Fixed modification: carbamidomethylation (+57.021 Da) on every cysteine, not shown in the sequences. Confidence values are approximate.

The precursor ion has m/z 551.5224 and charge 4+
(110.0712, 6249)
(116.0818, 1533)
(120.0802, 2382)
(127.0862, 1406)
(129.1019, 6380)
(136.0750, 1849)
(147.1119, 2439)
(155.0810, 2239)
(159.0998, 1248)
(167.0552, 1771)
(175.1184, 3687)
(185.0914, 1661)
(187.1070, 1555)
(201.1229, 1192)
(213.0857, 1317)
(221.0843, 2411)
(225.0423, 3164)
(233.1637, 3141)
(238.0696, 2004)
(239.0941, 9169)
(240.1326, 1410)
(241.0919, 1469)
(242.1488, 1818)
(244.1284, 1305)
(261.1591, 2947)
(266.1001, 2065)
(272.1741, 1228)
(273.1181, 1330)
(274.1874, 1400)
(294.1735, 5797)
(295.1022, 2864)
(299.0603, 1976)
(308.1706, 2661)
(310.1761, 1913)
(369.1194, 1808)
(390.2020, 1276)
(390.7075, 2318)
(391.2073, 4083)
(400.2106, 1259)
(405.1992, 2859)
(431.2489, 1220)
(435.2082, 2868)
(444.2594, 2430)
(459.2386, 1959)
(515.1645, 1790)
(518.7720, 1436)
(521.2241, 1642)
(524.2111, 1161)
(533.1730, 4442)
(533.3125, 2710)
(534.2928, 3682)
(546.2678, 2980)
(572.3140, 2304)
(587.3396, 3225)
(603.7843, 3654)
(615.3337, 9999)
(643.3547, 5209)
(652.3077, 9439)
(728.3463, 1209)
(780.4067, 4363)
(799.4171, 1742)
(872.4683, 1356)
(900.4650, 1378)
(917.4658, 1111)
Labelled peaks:
175.1184	y1 +R
272.1741	y2 +P
444.2594	y4 +AT
572.3140	y5 +Q
643.3547	y6 +A
780.4067	y7 +H
390.7075	y7 2+
917.4658	y8 +H
459.2386	y8 2+
546.2678	y10 2+ +SS
603.7843	y11 2+ +D
652.3077	y12 2+ +P
435.2082	y12 3+
405.1992	b3 +[-17.0265]-QHR
615.3337	b5 +PL
308.1706	b5 2+
799.4171	b7 +PS
400.2106	b7 2+
900.4650	b8 +T
391.2073	b7-H2O 2+
587.3396	a5
872.4683	a8
185.0914	int. PS
213.0857	int. PD
524.2111	int. PDSSH
110.0712	immonium H
Sequence: [-17.0265]-QHRPLPSTPDSSHHAQATPR - 99%
PTMs: cyclisation to pyroglutamate on the N-terminus | Chemical formula: C93H143N33O30 | Cleavages seen: 13 of 19 | Taxon: Homo sapiens | Observed mass: 2202.060 Da

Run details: The sample derives from Homo sapiens. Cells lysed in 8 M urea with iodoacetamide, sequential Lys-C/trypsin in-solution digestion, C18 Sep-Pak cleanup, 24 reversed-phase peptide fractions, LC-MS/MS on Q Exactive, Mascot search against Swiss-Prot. Sample conditions: run type: fraction series; strain: MHCC97H; material: cells; health: hepatocellular carcinoma; method: Q Exactive, data-dependent LC-MS/MS. Acquired with HCD fragmentation.